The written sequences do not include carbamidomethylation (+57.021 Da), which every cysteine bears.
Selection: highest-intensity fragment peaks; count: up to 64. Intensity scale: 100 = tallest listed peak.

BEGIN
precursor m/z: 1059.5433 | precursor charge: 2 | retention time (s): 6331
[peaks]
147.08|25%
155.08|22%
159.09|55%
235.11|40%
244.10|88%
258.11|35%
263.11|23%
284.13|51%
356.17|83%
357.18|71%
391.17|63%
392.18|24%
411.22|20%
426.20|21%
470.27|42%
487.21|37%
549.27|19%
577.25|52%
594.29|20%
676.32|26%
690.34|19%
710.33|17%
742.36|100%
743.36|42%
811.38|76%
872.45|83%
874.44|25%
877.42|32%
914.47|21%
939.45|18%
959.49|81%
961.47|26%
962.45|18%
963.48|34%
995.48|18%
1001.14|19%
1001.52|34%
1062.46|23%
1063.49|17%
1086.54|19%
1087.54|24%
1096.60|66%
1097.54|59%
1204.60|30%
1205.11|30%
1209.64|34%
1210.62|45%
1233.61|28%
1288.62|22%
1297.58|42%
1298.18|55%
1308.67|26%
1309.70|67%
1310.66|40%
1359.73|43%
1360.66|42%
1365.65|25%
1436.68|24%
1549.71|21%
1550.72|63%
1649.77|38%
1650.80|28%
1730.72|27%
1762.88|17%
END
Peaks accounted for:
y4	577.25
y6	811.38
y7	939.45
y8	1086.54
y9	1233.61
y12	1549.71
b3	244.10
b4	357.18
b5	470.27
y14-H2O^2	872.45
immonium W	159.09
y8 13C	1087.54
Proposed peptide: DGALLVNAMFFKPHWDEK (98%)
Mods: none
Formula: C99H144N24O26S
Monoisotopic mass: 2117.0404 Da
Precursor error: +14.9 ppm
Explained intensity: 24%
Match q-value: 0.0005
Organism: Homo sapiens
Residues whose order the peaks leave open: D1-A3, N7-M9, P13-H14, W15-K18

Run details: Sample source (organism): Homo sapiens. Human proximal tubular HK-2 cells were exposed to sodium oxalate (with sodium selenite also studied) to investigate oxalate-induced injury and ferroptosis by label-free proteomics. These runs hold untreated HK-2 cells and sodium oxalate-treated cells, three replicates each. Sample details: strain: HK-2; material: cells. Digest: trypsin. Mass spectrometer Q Exactive, fragmentation HCD.